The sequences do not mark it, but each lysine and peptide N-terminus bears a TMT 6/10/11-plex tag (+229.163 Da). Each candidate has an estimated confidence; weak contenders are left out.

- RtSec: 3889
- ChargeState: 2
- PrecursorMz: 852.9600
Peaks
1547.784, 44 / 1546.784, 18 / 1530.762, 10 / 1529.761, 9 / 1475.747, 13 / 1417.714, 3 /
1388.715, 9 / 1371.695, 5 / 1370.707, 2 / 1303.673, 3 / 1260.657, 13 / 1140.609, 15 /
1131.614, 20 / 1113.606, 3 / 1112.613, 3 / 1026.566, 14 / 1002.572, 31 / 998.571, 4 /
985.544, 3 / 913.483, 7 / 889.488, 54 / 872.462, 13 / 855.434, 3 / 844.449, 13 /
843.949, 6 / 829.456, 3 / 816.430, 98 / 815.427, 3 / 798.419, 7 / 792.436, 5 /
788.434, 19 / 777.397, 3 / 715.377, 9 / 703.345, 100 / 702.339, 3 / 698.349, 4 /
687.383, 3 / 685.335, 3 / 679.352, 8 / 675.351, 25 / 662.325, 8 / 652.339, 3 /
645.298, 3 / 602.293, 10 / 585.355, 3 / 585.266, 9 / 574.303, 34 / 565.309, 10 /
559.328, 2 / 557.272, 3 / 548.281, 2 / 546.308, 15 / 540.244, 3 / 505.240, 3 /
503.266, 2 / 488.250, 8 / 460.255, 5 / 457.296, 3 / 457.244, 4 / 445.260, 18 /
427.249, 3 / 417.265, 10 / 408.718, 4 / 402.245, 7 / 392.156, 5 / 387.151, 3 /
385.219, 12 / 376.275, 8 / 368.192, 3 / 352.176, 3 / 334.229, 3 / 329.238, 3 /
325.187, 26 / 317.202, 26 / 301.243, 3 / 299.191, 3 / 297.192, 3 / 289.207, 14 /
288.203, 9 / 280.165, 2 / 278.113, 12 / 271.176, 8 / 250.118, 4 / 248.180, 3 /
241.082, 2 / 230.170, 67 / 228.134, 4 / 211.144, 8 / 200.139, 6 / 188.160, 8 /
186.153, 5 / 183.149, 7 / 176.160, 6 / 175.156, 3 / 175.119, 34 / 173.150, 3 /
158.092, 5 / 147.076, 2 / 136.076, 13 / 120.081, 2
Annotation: 175.119 y(1) +R, 288.203 y(2) +I, 402.245 y(3) +N, 565.309 y(4) +Y, 679.352 y(5) +N, 792.436 y(6) +L, 889.488 y(7) +P, 1002.572 y(8) +L, 1131.614 y(9) +E, 1260.657 y(10) +E, 1388.715 y(11) +Q, 317.202 b(1) +S, 445.260 b(2) +Q, 574.303 b(3) +E, 703.345 b(4) +E, 816.430 b(5) +L, 913.483 b(6) +P, 1026.566 b(7) +L, 1140.609 b(8) +N, 1303.673 b(9) +Y, 1417.714 b(10) +N, 158.092 y(1)-NH3, 271.176 y(2)-NH3, 385.219 y(3)-NH3, 548.281 y(4)-NH3, 662.325 y(5)-NH3, 872.462 y(7)-NH3, 985.544 y(8)-NH3, 1113.606 y(9)-H2O, 1370.707 y(11)-H2O, 1371.695 y(11)-NH3, 427.249 b(2)-H2O, 557.272 b(3)-NH3, 685.335 b(4)-H2O, 798.419 b(5)-H2O, 289.207 a(1), 417.265 a(2), 546.308 a(3), 675.351 a(4), 788.434 a(5), 998.571 a(7), 1112.613 a(8), 843.949 precursor-H2O^2, 844.449 precursor-NH3^2, 183.149 LP-CO internal, 200.139 LN-CO internal, 211.144 LP internal, 228.134 LN internal, 250.118 NY-CO internal, 278.113 NY internal, 325.187 PLN internal, 387.151 QEE internal, 392.156 NYN internal, 488.250 PLNY internal, 505.240 LNYN internal, 602.293 PLNYN internal, 715.377 PLNYNI internal, 136.076 imm(Y), 230.170 whole tag
Suggested sequence: SQEELPLNYNIR
Posterior probability: 0.99
Elemental formula: C72[13C]4H122N19[15N]O24; Precursor error: +0.5 ppm; Explained intensity: 80%; Order not fixed by the main ion series: none

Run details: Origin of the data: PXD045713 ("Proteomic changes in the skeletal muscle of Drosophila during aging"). The sample was obtained from Drosophila melanogaster. Sample details: run type: fraction series; strain: w1118; material: thorax (skeletal muscle), male; mixed conditions: age 1 week and 8 weeks; fraction: 9. Digestion protease: trypsin. Instrument: Orbitrap Fusion (fragmentation by HCD).